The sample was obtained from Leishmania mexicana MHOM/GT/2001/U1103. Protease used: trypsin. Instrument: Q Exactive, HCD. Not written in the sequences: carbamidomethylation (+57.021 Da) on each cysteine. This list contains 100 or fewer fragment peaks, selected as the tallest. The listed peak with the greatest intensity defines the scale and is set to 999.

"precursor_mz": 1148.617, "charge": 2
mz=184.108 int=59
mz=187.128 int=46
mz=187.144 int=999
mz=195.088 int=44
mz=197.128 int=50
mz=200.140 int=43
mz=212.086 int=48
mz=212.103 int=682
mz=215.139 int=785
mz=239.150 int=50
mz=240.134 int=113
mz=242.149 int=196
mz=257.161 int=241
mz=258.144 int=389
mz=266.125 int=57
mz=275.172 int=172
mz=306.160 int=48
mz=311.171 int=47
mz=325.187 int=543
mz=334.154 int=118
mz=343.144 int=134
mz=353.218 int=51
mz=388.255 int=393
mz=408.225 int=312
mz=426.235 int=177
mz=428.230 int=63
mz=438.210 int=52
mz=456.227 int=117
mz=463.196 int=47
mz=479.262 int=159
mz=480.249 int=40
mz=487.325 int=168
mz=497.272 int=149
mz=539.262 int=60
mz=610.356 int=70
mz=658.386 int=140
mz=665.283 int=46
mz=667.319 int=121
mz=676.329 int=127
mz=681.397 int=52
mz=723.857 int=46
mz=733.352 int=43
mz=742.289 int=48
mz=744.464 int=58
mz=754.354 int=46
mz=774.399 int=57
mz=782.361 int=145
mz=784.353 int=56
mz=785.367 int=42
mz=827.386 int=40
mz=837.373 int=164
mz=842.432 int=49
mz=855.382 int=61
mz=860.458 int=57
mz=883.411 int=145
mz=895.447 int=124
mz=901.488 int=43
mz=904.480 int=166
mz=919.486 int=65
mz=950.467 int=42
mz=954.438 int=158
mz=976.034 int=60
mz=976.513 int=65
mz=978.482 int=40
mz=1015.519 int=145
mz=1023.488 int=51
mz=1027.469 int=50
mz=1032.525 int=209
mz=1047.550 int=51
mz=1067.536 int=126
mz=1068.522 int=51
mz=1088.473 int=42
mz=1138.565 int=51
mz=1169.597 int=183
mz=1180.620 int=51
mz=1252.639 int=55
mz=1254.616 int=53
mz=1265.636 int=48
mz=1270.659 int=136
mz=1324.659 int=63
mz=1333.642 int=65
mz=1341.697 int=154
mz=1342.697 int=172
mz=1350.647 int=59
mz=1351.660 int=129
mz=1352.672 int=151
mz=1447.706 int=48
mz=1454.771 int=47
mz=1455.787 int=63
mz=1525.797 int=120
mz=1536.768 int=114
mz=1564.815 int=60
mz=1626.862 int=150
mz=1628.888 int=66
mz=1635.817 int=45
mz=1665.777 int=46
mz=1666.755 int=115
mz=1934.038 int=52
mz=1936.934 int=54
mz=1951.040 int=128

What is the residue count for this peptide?
The peptide is 21 residues long.

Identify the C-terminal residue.
K, lysine.

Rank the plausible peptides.
1. TIMPNLTALATHQCGSIVLQK - 99%

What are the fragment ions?
187.14: a2
197.13: b2-H2O
215.14: b2
257.16: y2-H2O
258.14: y2-NH3
275.17: y2
325.19: int(PNL)
343.14: int(MPN)
388.26: y3
426.24: int(PNLT)
438.21: int(ATHQ)
456.23: int(IMPN)
487.33: y4
497.27: int(PNLTA)
539.26: b5-H2O
610.36: int(PNLTAL)
744.46: y7
904.48: y8
976.03: y18++
1015.52: y9-NH3
1169.60: y10
1252.64: y11-H2O
1270.66: y11
1324.66: y12-NH3
1341.70: y12
1342.70: y12 isotope
1454.77: y13
1525.80: y14
1626.86: y15
1934.04: y18-NH3
1951.04: y18